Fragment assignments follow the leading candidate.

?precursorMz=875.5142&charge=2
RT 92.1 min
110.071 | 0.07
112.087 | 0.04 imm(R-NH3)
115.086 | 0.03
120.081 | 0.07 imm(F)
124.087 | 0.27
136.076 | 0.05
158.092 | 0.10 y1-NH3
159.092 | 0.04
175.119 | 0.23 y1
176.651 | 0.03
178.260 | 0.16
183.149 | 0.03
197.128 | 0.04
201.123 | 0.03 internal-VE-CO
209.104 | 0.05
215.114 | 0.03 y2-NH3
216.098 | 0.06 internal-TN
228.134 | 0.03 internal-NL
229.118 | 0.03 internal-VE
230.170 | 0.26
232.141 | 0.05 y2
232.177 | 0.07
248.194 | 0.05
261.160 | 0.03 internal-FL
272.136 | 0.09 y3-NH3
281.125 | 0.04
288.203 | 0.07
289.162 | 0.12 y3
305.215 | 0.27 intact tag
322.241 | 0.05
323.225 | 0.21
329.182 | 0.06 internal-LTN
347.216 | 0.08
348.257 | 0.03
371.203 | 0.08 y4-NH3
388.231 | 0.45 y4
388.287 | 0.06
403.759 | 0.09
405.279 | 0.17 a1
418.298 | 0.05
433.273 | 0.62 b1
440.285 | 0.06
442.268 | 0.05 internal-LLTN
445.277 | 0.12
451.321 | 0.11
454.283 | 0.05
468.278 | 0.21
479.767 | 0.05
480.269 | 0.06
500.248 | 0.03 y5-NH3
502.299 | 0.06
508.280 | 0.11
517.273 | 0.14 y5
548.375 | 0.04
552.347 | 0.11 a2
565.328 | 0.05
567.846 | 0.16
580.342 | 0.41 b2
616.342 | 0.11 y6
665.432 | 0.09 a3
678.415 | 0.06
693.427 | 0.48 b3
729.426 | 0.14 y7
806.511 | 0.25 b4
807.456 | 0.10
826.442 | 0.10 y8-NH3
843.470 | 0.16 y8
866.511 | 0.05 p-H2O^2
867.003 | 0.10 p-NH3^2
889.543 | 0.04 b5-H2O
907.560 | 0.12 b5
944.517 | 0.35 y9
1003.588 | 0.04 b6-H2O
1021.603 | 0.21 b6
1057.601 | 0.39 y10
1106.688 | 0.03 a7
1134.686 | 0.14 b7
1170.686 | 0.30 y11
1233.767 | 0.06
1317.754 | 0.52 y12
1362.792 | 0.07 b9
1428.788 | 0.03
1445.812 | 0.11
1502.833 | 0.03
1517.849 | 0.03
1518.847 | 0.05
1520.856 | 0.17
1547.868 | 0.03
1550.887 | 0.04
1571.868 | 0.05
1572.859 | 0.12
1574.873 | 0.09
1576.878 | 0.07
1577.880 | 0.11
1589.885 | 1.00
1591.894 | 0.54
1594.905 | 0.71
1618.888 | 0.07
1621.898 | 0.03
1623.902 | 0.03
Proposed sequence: [+304.2071]-QFLLTNLVEVGGR
Estimated confidence: 99%
Mods: a TMTpro tag on the N-terminus; Molecular formula: C73[13C]7H133N19[15N]2O22; Calculated mass: 1749.0110 Da; Matched intensity: 52%; Cleavages seen: 12 of 12; Neutral mass: 1749.014 Da; Order not shown by the fragments: none

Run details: The origin of the sample is Mus musculus. Sample details: material: heart. Protease: trypsin. Spectra from Orbitrap Fusion Lumos, fragmentation method HCD.